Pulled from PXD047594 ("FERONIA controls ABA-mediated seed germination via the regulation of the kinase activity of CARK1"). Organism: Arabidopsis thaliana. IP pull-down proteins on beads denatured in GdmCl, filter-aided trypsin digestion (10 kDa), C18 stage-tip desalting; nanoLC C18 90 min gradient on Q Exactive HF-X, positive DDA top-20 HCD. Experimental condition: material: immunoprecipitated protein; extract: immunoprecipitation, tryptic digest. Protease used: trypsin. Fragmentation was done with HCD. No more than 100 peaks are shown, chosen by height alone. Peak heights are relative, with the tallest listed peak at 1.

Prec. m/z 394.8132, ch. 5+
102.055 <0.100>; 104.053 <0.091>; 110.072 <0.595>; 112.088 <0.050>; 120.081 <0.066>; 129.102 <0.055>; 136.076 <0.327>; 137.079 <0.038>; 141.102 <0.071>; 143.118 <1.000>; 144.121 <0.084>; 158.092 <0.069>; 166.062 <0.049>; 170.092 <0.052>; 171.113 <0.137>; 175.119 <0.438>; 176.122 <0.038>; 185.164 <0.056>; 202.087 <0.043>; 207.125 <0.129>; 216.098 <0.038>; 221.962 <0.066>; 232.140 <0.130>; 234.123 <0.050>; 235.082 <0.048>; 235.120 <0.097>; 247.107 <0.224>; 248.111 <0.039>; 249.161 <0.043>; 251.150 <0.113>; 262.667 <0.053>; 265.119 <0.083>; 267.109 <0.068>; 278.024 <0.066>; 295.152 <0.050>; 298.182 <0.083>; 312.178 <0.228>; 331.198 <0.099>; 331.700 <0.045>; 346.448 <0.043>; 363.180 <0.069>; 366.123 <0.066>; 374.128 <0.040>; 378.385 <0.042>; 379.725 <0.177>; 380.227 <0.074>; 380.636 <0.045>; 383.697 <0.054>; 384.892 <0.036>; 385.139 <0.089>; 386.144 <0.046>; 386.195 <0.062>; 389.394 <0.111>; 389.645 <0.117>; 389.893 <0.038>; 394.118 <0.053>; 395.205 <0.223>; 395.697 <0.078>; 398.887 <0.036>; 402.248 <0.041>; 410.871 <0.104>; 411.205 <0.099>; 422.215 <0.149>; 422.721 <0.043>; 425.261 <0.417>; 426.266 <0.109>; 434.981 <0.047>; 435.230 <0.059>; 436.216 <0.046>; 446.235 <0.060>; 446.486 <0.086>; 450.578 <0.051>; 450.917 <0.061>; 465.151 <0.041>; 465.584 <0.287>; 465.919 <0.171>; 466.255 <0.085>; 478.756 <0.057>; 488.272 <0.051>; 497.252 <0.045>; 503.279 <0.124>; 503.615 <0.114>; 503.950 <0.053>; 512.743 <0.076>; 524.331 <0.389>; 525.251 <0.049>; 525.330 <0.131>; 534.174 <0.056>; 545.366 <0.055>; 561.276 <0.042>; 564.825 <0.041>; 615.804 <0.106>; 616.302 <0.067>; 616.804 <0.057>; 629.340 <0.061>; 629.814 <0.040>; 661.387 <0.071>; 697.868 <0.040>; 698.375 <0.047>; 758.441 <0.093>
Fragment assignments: y1 = 175.119; y2 = 312.178; y3 = 425.261; y4 = 524.331; y4 2+ = 262.667; y5 = 661.387; y5 2+ = 331.198; y6 = 758.441; y6 2+ = 379.725; y9 2+ = 564.825; y10 2+ = 629.340; y11 2+ = 697.868; y11 3+ = 465.584; y12 3+ = 503.279; b2 = 171.113; y1-NH3 = 158.092; y2-NH3 = 295.152; a2 = 143.118; internal-PH-CO = 207.125; internal-PH = 235.120; internal-LH = 251.150; internal-HE = 267.109; imm. E = 102.055; imm. H = 110.072; imm. R-NH3 = 112.088; imm. Y = 136.076; imm. Y 13C = 137.079; a2 13C = 144.121; y1 13C = 176.122; y5 2+ 13C = 331.700; y6 2+ 13C = 380.227; y3 13C = 426.266; y11 3+ 13C = 465.919; y11 3+ 13C2 = 466.255; y12 3+ 13C = 503.615; y12 3+ 13C2 = 503.950; y4 13C = 525.330; y11 2+ 13C = 698.375
Hits:
1. GLEYLHEK[Carbamidomethyl]ANPHVIHR: 70%
Neutral mass: 1969.030 Da